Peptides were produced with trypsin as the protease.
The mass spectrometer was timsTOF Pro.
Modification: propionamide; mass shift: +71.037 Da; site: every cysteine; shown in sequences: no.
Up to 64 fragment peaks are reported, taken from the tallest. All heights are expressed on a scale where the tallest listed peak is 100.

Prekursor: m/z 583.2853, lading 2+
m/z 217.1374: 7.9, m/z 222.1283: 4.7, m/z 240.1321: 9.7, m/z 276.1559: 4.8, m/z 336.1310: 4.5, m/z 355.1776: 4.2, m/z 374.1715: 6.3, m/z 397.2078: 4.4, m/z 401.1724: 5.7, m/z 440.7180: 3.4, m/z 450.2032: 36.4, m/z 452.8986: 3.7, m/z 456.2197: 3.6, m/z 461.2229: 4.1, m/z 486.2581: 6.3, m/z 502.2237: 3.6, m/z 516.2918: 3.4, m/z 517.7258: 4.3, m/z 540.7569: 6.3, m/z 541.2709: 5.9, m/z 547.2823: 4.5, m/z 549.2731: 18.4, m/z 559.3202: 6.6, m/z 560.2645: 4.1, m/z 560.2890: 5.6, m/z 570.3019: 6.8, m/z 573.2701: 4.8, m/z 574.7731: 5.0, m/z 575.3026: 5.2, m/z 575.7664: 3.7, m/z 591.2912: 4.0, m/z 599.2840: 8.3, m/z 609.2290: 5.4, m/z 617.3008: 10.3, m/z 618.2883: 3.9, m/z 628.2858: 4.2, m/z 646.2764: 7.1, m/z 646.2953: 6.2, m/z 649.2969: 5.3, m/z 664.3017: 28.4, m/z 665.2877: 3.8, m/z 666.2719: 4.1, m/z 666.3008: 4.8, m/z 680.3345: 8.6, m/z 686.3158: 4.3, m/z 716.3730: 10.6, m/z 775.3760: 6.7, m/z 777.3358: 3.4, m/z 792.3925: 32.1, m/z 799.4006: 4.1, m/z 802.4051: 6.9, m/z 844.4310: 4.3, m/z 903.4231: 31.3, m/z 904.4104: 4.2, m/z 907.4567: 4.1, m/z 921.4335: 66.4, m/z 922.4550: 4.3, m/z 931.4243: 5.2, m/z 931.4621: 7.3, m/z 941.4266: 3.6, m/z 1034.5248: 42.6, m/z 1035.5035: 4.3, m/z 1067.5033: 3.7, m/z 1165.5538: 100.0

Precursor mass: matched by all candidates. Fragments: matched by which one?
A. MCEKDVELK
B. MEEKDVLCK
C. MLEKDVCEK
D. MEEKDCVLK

C.

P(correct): 0.99
Interpreted peaks: a2 at 217.1374, y2 at 276.1559, b3 at 374.1715, y3 at 450.2032, y7^2 at 461.2229, int. LEKD at 486.2581, y4 at 549.2731, precursor-NH3^2 at 574.7731, b5-H2O at 599.2840, b5 at 617.3008, y5-H2O at 646.2953, y5 at 664.3017, b6 at 716.3730, y6-NH3 at 775.3760, y6 at 792.3925, y7-H2O at 903.4231, y7-NH3 at 904.4104, y7 at 921.4335, y8 at 1034.5248